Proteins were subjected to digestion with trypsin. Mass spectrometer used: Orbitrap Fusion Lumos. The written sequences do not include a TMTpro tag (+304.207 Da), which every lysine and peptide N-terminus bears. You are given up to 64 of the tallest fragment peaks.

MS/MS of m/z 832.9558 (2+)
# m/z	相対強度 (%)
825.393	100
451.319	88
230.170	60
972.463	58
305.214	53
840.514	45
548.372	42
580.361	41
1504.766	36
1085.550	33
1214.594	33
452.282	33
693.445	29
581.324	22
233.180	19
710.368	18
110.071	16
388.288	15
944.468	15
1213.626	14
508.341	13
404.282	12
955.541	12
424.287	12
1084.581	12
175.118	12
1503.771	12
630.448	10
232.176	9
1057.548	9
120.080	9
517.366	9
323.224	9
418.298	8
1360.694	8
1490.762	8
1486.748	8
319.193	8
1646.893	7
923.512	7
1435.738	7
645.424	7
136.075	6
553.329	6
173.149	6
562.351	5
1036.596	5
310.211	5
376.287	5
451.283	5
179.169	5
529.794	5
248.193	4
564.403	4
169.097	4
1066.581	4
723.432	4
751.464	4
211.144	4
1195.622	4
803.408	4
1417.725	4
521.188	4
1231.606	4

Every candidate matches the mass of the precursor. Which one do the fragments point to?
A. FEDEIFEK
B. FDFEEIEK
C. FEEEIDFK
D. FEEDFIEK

Choice D, FEEDFIEK. Ion matches (b and y): 10 for A, 8 for B, 8 for C and 14 for D.

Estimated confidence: 99%
Ions assigned:
- 120.080: Imm-F
- 305.214: cleaved tag
- 424.287: a1
- 451.319: y1
- 452.282: b1
- 521.188: internal EEDF
- 553.329: a2
- 562.351: y2-H2O
- 580.361: y2
- 581.324: b2
- 693.445: y3
- 710.368: b3
- 825.393: b4
- 840.514: y4
- 944.468: a5
- 955.541: y5
- 972.463: b5
- 1057.548: a6
- 1066.581: y6-H2O
- 1084.581: y6
- 1085.550: b6
- 1195.622: y7-H2O
- 1213.626: y7
- 1214.594: b7